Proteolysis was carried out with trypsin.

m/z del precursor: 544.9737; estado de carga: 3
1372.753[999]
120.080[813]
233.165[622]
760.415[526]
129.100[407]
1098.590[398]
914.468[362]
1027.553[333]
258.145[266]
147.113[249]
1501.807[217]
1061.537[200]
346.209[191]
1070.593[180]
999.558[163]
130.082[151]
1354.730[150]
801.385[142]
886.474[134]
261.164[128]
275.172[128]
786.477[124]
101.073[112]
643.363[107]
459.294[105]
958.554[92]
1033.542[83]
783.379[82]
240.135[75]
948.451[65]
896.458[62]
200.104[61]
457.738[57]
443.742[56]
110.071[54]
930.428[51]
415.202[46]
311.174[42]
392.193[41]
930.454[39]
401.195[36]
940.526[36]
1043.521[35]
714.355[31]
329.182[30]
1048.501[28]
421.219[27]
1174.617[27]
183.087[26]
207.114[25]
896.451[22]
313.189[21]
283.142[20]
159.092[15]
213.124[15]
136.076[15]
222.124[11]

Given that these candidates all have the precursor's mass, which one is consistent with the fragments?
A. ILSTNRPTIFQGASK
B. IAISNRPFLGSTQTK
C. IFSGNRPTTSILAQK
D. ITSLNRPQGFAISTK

Option C. Number of matched b and y ions: 2 for A, 2 for B, 11 for C and 2 for D.

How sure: 0.99
Identified fragments: 120.080 -> immonium F | 147.113 -> y1 | 200.104 -> internal-AQ | 233.165 -> a2 | 258.145 -> y2-NH3 | 261.164 -> b2 | 275.172 -> y2 | 313.189 -> internal-LAQ | 329.182 -> y3-NH3 | 346.209 -> y3 | 415.202 -> internal-SGNR | 459.294 -> y4 | 643.363 -> y12++ | 760.415 -> y14++ | 958.554 -> y9 | 1033.542 -> a10 | 1043.521 -> b10-H2O | 1061.537 -> b10 | 1174.617 -> b11 | 1354.730 -> y13-H2O | 1372.753 -> y13 | 1501.807 -> y14-H2O